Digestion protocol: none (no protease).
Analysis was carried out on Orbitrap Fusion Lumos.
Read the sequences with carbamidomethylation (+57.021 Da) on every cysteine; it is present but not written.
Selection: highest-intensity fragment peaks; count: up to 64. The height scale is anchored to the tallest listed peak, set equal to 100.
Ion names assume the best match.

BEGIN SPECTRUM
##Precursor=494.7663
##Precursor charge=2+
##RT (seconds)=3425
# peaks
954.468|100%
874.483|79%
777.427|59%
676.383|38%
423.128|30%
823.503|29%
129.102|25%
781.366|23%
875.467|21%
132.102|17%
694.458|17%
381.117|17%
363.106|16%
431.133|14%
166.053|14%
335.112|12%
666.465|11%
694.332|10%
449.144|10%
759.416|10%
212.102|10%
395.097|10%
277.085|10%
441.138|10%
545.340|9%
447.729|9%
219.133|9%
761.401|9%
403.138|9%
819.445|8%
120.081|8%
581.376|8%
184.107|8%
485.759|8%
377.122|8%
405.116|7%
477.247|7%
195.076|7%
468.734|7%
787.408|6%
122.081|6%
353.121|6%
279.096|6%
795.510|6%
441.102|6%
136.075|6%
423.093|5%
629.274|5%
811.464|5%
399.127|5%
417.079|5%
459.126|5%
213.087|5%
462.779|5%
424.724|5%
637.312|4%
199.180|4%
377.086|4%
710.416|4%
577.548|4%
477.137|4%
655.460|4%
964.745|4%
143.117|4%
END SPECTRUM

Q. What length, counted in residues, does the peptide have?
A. 9 residues.

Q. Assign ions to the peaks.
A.
  132.102 y1+
  219.133 y2+
  545.340 y5+
  676.383 y6+
  777.427 y7+
  874.483 y8+
  212.102 b2+
  759.416 y7-H2O+
  195.076 b2-NH3+
  184.107 a2+
  485.759 p-H2O++

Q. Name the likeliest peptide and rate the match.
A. NPTMRLGSL - confident, 99%

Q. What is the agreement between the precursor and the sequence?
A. With a calculated m/z of 494.7659, the error comes to +0.9 ppm.

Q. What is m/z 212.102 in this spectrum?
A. The peak at m/z 212.102 is the ion b2+, which here means the first 2 residues (NP), charge 1+.

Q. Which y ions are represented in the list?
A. y1, y2, y5, y6, y7 and y8.